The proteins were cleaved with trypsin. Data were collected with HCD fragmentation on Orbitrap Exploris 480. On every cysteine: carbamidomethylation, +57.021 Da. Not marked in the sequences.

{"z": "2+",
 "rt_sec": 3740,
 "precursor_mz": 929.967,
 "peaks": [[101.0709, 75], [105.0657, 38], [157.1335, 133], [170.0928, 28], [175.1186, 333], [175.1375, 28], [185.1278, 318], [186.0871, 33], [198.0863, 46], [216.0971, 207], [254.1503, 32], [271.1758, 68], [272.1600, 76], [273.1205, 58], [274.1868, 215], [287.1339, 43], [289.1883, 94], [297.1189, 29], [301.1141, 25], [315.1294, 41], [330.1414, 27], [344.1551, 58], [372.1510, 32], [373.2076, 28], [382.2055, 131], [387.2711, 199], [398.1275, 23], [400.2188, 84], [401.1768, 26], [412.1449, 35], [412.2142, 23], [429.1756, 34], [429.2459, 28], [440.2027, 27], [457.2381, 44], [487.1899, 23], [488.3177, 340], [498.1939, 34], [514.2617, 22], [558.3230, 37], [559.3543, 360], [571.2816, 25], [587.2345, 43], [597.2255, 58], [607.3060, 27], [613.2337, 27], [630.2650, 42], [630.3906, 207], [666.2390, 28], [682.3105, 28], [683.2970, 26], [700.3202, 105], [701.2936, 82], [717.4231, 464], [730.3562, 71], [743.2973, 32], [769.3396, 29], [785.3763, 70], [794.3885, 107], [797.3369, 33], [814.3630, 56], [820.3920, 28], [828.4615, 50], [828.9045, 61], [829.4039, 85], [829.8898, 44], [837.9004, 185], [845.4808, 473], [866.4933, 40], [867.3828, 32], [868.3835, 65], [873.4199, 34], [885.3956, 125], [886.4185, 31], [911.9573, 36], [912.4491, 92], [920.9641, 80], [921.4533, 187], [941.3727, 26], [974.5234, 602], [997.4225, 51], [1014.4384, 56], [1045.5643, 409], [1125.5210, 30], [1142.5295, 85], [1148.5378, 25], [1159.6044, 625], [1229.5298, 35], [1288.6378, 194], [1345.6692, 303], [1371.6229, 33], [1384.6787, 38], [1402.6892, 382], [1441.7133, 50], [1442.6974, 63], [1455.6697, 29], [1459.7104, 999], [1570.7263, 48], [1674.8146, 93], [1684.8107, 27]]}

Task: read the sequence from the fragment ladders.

Neutral precursor mass: 1857.919 Da, from m/z 929.967 at charge 2+.

y series, read from the C-terminus, starting from water plus a proton (19.018):
y1 175.1186: +156.1008 = R
y2 274.1868: +99.0682 = V
y3 387.2711: +113.0843 = L/I
y4 488.3177: +101.0466 = T
y5 559.3543: +71.0366 = A
y6 630.3906: +71.0363 = A
y7 717.4231: +87.0325 = S
y8 845.4808: +128.0577 = Q
y9 974.5234: +129.0426 = E
y10 1045.5643: +71.0409 = A
y11 1159.6044: +114.0401 = N
y12 1288.6378: +129.0334 = E
y13 1345.6692: +57.0314 = G
y14 1402.6892: +57.0200 = G
y15 1459.7104: +57.0212 = G
y17 1674.8146: +215.1042 = perhaps N + T, or Q + S (order unknown)
Subtract the last y ion from the whole peptide (MH+): 184.11 = perhaps A + L/I (order unknown)

b series read N-terminus first; origin at a proton (1.007):
b2 185.1278: +184.1205 = perhaps A + L/I (order unknown)
b3 272.1600: +87.0322 = S
b4 400.2188: +128.0588 = Q
b5 457.2381: +57.0193 = G
b6 514.2617: +57.0236 = G
b7 571.2816: +57.0199 = G
b8 700.3202: +129.0386 = E
b9 814.3630: +114.0428 = N
b10 885.3956: +71.0326 = A
b11 1014.4384: +129.0428 = E
b13 1229.5298: +215.0914 = perhaps N + T, or Q + S (order unknown)
b15 1371.6229: +142.0931 = a gap consistent with A + A
b ion 1684.8107: +313.1878 = a stretch that the mass alone does not identify
Gap between the last b ion and the whole peptide (MH+, less water): 156.11 = R

Together the steps give [184.1205 Da]SQGGGENAEQSAATLVR, with each open stretch written as its mass. L stands for leucine or isoleucine, which have the same mass.

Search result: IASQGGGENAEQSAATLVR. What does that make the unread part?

IA accounts for the 184.1205 gap (calc. 184.121).
Whole peptide: calculated 1857.918 Da, measured 1857.919.

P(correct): 99%
Fragment ions: y1 175.1186, y2 274.1868, y3 387.2711, y4 488.3177, y5 559.3543, y6 630.3906, y7 717.4231, y8 845.4808, y9 974.5234, y10 1045.5643, y11 1159.6044, y12 1288.6378, y13 1345.6692, y14 1402.6892, y15 1459.7104, y15++ 730.3562, y16++ 794.3885, y17 1674.8146, y17++ 837.9004, y18++ 873.4199, b2 185.1278, b3 272.1600, b4 400.2188, b5 457.2381, b6 514.2617, b7 571.2816, b8 700.3202, b9 814.3630, b10 885.3956, b11 1014.4384, b13 1229.5298, b15 1371.6229, b18 1684.8107, y8-NH3 828.4615, y14-H2O 1384.6787, y15-H2O 1441.7133, y15-NH3 1442.6974, y16-NH3 1570.7263, y16-H2O++ 785.3763, y17-H2O++ 828.9045, b3-H2O 254.1503, b4-H2O 382.2055, b8-H2O 682.3105, b8-NH3 683.2970, b9-NH3 797.3369, b10-H2O 867.3828, b10-NH3 868.3835, b11-NH3 997.4225, a2 157.1335, a5 429.2459, precursor-H2O++ 920.9641, precursor-NH3++ 921.4533, QG internal 186.0871, SQ-H2O internal 198.0863, SQ internal 216.0971, SQG internal 273.1205, ASQ internal 287.1339, ENA-H2O internal 297.1189, GEN internal 301.1141, ENA internal 315.1294, SQGG internal 330.1414, ASQG internal 344.1551, GENA internal 372.1510, Q immonium 101.0709, y17-H2O++ isotope 829.4039